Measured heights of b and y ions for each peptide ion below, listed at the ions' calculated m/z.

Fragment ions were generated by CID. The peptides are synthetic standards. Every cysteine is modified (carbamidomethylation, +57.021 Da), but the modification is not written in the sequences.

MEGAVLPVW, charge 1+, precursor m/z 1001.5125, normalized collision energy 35
304.166 2 y2
318.112 4 b3
389.149 2 b4
401.218 59 y3
488.217 11 b5
514.302 48 y4
601.301 100 b6
613.371 3 y5
684.408 17 y6
698.354 11 b7
741.429 8 y7
797.423 98 b8
870.472 2 y8

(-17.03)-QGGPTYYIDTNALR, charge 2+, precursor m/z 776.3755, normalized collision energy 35
288.203 6 y2
359.240 5 y3
424.183 12 b5
473.283 13 y4
483.256 3 y8^2+
574.331 15 y5
587.246 28 b6
615.312 2 y10^2+
663.838 6 y11^2+
689.358 58 y6
692.349 5 y12^2+
720.859 3 y13^2+
750.309 44 b7
802.442 41 y7
863.393 35 b8
965.505 100 y8
978.420 4 b9
1079.468 12 b10
1128.568 10 y9
1193.511 2 b11
1264.548 10 b12
1377.632 11 b13

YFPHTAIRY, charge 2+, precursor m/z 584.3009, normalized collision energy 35
182.081 2 y1
311.139 6 b2
312.179 1 y5^2+
338.182 2 y2
380.709 5 y6^2+
429.235 100 y7^2+
451.266 2 y3
493.764 10 b8^2+
502.769 11 y8^2+
522.303 4 y4
545.251 2 b4
623.351 12 y5
646.298 1 b5
760.410 4 y6
857.463 25 y7
986.521 1 b8

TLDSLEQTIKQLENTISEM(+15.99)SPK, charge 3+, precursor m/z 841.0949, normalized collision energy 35
244.166 1 y2
331.198 6 y3
454.723 2 y8^2+
478.233 5 y4
511.745 4 y9^2+
530.282 3 b5
565.309 1 b10^2+
576.266 2 y10^2+
607.276 14 y5
629.338 21 b11^2+
632.808 1 y11^2+
659.325 3 b6
685.880 17 b12^2+
694.308 100 y6
696.837 3 y12^2+
750.401 33 b13^2+
760.885 5 y13^2+
787.383 6 b7
807.392 54 y7
817.427 4 y14^2+
857.947 48 b15^2+
867.951 1 y15^2+
888.431 4 b8
908.439 12 y8
914.489 20 b16^2+
931.980 6 y16^2+
958.005 15 b17^2+
996.501 8 y17^2+
1001.515 9 b9
1022.482 30 y9
1053.043 3 y18^2+
1096.044 11 b19^2+
1129.610 5 b10
1139.560 10 b20^2+
1151.525 12 y10
1154.073 22 y20^2+
1257.668 6 b11
1370.753 6 b12
1499.795 6 b13
1613.838 2 b14

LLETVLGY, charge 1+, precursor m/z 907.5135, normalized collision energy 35
352.187 4 y3
356.218 8 b3
451.255 5 y4
457.266 7 b4
552.303 16 y5
556.334 82 b5
669.418 100 b6
681.345 12 y6
726.440 71 b7

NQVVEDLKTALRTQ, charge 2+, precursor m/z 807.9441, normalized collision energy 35
243.109 18 b2
342.177 51 b3
404.225 29 y3
409.248 4 y7^2+
441.246 18 b4
465.790 4 y8^2+
514.275 11 b9^2+
517.309 29 y4
523.304 4 y9^2+
570.288 18 b5
588.346 45 y5
606.335 5 b11^2+
637.359 18 y11^2+
684.386 53 b12^2+
685.315 40 b6
686.893 45 y12^2+
689.394 100 y6
734.910 87 b13^2+
750.923 22 y13^2+
798.399 11 b7
817.489 51 y7
926.494 9 b8
930.573 87 y8
1027.542 31 b9
1045.600 47 y9
1098.579 13 b10
1174.643 58 y10
1211.663 16 b11
1273.711 62 y11
1367.764 4 b12
1372.779 40 y12
1468.812 9 b13

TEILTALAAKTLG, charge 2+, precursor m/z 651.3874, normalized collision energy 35
189.123 4 y2
231.098 6 b2
290.171 9 y3
344.182 9 b3
418.266 28 y4
457.266 6 b4
489.303 38 y5
506.806 13 b10^2+
536.342 4 y11^2+
557.329 53 b11^2+
558.313 36 b5
560.340 36 y6
600.864 19 y12^2+
613.871 66 b12^2+
629.350 36 b6
673.424 23 y7
742.435 19 b7
744.461 13 y8
813.472 26 b8
845.509 15 y9
884.509 36 b9
958.593 9 y10
1012.604 30 b10
1071.677 4 y11
1113.651 100 b11

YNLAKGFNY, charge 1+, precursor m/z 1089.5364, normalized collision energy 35
391.198 23 b3
462.235 24 b4
500.214 2 y4
590.330 15 b5
628.309 63 y5
647.351 22 b6
699.346 31 y6
794.420 68 b7
812.430 24 y7
908.462 100 b8
926.473 65 y8

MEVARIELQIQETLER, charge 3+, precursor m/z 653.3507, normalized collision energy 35
261.090 14 b2
304.162 9 y2
360.159 4 b3
388.201 6 y6^2+
415.215 4 b7^2+
417.246 11 y3
444.743 16 y7^2+
471.758 10 b8^2+
508.772 5 y8^2+
518.293 29 y4
535.787 45 b9^2+
565.314 7 y9^2+
587.297 3 b5
592.329 23 b10^2+
629.836 15 y10^2+
647.336 36 y5
686.378 1 y11^2+
700.381 4 b6
720.879 28 b12^2+
764.428 6 y12^2+
771.403 14 b13^2+
775.394 62 y6
799.947 15 y13^2+
827.945 7 b14^2+
829.424 16 b7
849.481 100 y14^2+
888.479 28 y7
892.467 9 b15^2+
914.002 25 y15^2+
942.508 13 b8
1016.537 6 y8
1070.566 26 b9
1129.621 2 y9
1183.650 8 b10

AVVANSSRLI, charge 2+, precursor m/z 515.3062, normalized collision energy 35
171.113 18 b2
270.181 26 b3
288.179 15 y5^2+
341.218 21 b4
345.201 2 y6^2+
393.217 1 b8^2+
401.287 14 y3
430.253 100 y8^2+
455.261 9 b5
479.788 3 y9^2+
488.319 20 y4
542.293 5 b6
575.351 21 y5
629.325 3 b7
689.394 69 y6
760.431 69 y7
785.426 2 b8
859.500 69 y8

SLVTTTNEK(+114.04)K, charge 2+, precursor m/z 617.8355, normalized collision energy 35
201.123 24 b2
300.192 20 b3
367.196 3 y5^2+
389.251 36 y2
401.239 12 b4
417.719 5 y6^2+
468.243 10 y7^2+
502.287 14 b5
518.293 96 y3
574.320 10 y9^2+
603.335 14 b6
632.336 18 y4
717.378 2 b7
733.384 35 y5
834.432 43 y6
846.420 12 b8
935.479 100 y7
1034.548 23 y8
1088.558 13 b9

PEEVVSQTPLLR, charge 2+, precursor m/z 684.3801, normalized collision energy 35
227.103 12 b2
288.203 4 y2
356.145 25 b3
401.287 3 y3
407.743 3 y7^2+
455.214 35 b4
457.277 3 y8^2+
498.340 45 y4
506.811 5 y9^2+
554.282 35 b5
571.332 13 y10^2+
599.388 44 y5
635.854 8 y11^2+
641.314 15 b6
727.446 24 y6
769.373 13 b7
814.478 100 y7
870.420 17 b8
913.547 63 y8
967.473 1 b9
1012.615 23 y9
1080.557 2 b10
1141.658 24 y10
1193.641 8 b11
1270.700 2 y11

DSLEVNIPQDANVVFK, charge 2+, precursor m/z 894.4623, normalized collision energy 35
393.250 3 y3
445.193 4 b4
492.318 1 y4
544.261 7 b5
606.361 2 y5
658.304 7 b6
672.370 3 y12^2+
677.398 3 y6
736.891 6 y13^2+
771.388 63 b7
792.425 3 y7
793.433 3 y14^2+
868.441 3 b8
920.484 1 y8
996.500 1 b9
1017.536 100 y9
1111.527 2 b10
1130.620 8 y10
1244.663 16 y11
1343.732 4 y12
1395.675 3 b13
1494.743 4 b14
1641.812 1 b15